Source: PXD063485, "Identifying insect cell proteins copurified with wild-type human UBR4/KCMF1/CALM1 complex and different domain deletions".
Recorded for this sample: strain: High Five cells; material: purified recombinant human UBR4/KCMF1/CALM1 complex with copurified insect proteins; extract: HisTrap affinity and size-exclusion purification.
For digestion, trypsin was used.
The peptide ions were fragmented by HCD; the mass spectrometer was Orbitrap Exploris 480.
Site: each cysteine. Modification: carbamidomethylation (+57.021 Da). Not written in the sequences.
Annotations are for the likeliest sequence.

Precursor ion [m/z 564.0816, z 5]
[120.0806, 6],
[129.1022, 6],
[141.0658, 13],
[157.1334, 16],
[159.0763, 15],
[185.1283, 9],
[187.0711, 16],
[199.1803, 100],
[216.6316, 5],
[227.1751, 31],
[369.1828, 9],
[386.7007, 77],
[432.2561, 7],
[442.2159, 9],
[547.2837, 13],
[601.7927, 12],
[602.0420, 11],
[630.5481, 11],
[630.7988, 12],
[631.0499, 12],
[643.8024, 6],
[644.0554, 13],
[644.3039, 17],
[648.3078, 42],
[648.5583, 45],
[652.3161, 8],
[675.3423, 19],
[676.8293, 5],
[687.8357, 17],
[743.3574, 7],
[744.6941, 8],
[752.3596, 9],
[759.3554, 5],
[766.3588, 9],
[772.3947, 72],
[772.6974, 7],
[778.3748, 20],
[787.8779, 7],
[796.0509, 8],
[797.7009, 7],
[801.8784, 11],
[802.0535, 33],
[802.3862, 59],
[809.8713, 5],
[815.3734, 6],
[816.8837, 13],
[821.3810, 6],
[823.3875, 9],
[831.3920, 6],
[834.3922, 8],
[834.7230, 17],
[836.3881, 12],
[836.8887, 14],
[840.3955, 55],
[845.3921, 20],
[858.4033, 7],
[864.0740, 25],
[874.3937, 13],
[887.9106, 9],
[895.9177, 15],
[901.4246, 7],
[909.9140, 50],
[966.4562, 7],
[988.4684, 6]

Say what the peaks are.
129.1022	y1-H2O
141.0658	internal AS-H2O
157.1334	internal LA-CO
159.0763	internal AS
185.1283	internal LA
187.0711	internal AD
199.1803	a2
216.6316	y3 2+
227.1751	b2
386.7007	y6 2+
432.2561	y3
442.2159	y7-H2O 2+
547.2837	y4
675.3423	y5
744.6941	y19 3+
772.3947	y6
778.3748	y20 3+
787.8779	y13 2+
802.0535	y21 3+
802.3862	y21 3+ 13C
823.3875	y14 2+
840.3955	y22 3+
864.0740	y23 3+
887.9106	y15 2+
988.4684	y8

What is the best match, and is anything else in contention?
LLADATARMVEAARQCASEPQDREK (confidence 99%)